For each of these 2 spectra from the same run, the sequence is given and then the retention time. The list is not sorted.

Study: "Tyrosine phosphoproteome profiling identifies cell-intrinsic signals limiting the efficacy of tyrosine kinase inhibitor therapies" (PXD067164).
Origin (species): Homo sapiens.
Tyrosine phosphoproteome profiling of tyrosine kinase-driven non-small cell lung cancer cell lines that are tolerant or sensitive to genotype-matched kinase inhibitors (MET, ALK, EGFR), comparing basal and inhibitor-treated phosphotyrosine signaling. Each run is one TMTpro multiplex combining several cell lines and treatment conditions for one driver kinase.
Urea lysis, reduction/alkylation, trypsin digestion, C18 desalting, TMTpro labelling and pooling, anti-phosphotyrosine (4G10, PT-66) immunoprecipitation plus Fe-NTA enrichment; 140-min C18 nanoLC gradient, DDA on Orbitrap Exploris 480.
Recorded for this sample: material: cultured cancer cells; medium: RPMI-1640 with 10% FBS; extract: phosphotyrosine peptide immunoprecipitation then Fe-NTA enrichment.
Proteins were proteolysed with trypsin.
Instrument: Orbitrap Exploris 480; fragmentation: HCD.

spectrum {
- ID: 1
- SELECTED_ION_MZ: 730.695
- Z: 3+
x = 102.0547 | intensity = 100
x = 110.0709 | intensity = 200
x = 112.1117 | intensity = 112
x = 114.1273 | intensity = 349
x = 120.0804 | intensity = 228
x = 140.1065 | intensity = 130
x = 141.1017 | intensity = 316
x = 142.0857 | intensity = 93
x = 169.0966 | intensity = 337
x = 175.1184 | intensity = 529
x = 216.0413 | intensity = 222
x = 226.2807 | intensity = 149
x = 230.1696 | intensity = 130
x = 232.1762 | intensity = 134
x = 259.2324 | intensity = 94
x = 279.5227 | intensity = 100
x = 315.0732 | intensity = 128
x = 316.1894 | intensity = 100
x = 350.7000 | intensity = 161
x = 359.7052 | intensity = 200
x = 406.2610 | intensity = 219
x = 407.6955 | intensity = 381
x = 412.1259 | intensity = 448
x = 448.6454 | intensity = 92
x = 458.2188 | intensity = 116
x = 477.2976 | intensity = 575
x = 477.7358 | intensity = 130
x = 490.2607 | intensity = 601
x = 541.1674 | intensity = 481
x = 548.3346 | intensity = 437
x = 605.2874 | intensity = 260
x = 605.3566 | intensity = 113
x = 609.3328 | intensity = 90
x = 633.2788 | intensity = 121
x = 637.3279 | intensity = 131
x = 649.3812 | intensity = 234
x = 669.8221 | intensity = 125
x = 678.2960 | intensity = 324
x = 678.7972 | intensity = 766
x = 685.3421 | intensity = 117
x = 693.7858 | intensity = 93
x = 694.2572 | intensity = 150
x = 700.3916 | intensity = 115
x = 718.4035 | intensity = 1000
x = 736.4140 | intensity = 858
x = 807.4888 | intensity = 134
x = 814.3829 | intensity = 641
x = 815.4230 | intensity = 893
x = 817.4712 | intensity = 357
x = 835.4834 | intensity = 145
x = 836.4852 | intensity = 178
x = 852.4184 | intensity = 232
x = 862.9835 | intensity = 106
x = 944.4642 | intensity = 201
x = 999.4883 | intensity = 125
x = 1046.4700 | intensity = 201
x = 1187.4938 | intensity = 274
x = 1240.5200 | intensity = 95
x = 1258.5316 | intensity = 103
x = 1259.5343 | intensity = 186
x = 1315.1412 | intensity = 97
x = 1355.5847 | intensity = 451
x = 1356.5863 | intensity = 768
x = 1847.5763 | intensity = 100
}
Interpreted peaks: [(718.4035, "b5-H2O"), (815.4230, "y7"), (736.4140, "b5"), (490.2607, "y4"), (477.2976, "b2"), (175.1184, "y1"), (541.1674, "internal-PAY(+79.97)E"), (1355.5847, "y11"), (412.1259, "internal-PAY(+79.97)"), (548.3346, "b3"), (817.4712, "b6-H2O"), (169.0966, "internal-PA"), (678.2960, "y11++"), (141.1017, "internal-PA-CO"), (1187.4938, "y9"), (605.2874, "y5"), (649.3812, "b4"), (216.0413, "imm. Y(ph)"), (406.2610, "b1"), (944.4642, "y8"), (835.4834, "b6"), (807.4888, "a6"), (315.0732, "internal-AY(+79.97)"), (1258.5316, "y10"), (102.0547, "imm. E"), (1240.5200, "y10-H2O")]
Peptide: (+304.21)-TAATSVPAY(+79.97)EPLDSLDR
Estimated confidence: 99%
tR = 89.5 min

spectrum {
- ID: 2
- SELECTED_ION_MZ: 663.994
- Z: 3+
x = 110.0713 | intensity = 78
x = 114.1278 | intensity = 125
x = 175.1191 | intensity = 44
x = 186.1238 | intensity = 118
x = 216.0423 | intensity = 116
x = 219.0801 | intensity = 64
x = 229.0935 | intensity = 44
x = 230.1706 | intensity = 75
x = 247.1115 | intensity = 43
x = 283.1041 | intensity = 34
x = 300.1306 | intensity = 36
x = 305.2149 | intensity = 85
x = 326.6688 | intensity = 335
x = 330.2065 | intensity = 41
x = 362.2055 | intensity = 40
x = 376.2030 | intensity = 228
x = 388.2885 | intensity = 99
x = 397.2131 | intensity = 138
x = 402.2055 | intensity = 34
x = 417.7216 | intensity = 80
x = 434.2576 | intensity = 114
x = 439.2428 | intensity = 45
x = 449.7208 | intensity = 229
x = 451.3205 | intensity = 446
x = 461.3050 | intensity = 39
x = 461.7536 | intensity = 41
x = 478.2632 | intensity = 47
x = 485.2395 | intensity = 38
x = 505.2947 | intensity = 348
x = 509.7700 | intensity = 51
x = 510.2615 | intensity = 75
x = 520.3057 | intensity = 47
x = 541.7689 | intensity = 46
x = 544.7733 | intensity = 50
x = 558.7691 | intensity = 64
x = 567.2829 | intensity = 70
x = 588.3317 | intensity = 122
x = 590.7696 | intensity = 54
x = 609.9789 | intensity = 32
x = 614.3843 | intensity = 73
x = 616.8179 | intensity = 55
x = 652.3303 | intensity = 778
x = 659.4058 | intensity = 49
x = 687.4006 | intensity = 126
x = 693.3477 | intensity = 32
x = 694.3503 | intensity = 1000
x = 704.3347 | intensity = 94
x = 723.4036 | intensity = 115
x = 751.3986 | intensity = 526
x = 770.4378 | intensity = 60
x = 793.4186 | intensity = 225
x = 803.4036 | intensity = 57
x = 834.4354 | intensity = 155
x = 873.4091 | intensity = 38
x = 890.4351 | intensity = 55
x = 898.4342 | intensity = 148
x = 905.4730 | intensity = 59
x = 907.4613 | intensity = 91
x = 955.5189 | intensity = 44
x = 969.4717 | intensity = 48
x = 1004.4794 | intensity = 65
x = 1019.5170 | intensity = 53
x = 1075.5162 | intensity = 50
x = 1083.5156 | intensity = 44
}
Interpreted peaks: [(694.3503, "y2"), (652.3303, "b3"), (751.3986, "b4"), (451.3205, "y1"), (505.2947, "b2"), (793.4186, "y3"), (834.4354, "b5-CH4SO"), (898.4342, "b5"), (397.2131, "y3++"), (687.4006, "b4-CH4SO"), (588.3317, "b3-CH4SO"), (216.0423, "imm. Y(ph)"), (723.4036, "a4"), (434.2576, "b1"), (907.4613, "y4"), (305.2149, "whole tag"), (1004.4794, "y5-NH3"), (219.0801, "internal-AM(+15.99)"), (905.4730, "b6-CH4SO"), (890.4351, "y4-NH3"), (1019.5170, "b7-CH4SO"), (1075.5162, "y6-NH3"), (969.4717, "b6"), (1083.5156, "b7"), (229.0935, "internal-NN"), (247.1115, "internal-M(+15.99)V"), (300.1306, "internal-ANN")]
Peptide: (+304.21)-EAM(+15.99)VM(+15.99)ANNVY(+79.97)K(+304.21)
Estimated confidence: 99%
tR = 50.2 min